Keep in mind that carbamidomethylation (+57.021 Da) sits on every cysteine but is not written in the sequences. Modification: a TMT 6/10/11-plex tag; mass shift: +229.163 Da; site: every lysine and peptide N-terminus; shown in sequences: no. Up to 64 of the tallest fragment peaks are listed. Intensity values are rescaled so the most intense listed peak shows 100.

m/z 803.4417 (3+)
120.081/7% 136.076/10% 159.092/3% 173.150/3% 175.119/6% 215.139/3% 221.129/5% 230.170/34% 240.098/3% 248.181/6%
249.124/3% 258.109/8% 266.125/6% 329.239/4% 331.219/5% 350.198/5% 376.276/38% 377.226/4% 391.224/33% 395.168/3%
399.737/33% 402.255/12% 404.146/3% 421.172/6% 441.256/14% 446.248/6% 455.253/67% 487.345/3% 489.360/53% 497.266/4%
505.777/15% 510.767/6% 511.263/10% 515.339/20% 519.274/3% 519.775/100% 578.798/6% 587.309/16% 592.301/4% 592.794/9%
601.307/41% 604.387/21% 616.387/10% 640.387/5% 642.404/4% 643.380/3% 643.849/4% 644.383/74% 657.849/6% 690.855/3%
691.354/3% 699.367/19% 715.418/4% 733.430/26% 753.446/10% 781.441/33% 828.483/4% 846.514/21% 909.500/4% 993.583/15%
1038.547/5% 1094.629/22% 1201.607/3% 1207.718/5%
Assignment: TALEHQEYITFLEDLK
Confidence in the match: 99%
Elemental formula: C105[13C]8H176N22[15N]2O33
Calculated monoisotopic mass: 2407.3041 Da
Bond coverage: 15 of 15
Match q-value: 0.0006
Taxon: Homo sapiens
Peptide ends: one end was not made by the enzyme
Order taken from the database: none
Ions assigned: Imm-F 120.081; Imm-Y 136.076; IT internal 215.139; TF-CO internal 221.129; tag ion 230.170; QE-H2O internal 240.098; TF internal 249.124; QE internal 258.109; HQ internal 266.125; b1 331.219; y1 376.276; b5^2 391.224; EHQ internal 395.168; b2 402.255; QEY internal 421.172; b6-H2O^2 446.248; b6^2 455.253; a3 487.345; y2 489.360; b7-H2O^2 510.767; b7-NH3^2 511.263; b3 515.339; b7^2 519.775; b8-H2O^2 592.301; b8-NH3^2 592.794; b8^2 601.307; y3 604.387; a4 616.387; b4 644.383; b9^2 657.849; b10-H2O^2 699.367; y4-H2O 715.418; y4 733.430; a5 753.446; b5 781.441; y5 846.514; b6 909.500; y6 993.583; b7 1038.547; y7 1094.629; b8 1201.607; y8 1207.718

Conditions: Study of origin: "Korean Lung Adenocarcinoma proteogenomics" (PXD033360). Organism: Homo sapiens. The sample: material: lung tissue; clinical group: never-smoker lung adenocarcinoma without EGFR or ALK alteration; extract: tryptic peptides, high-pH reversed-phase fraction, global proteome; fraction: 15. The proteins were cleaved with trypsin. Spectra from Q Exactive, fragmentation method HCD.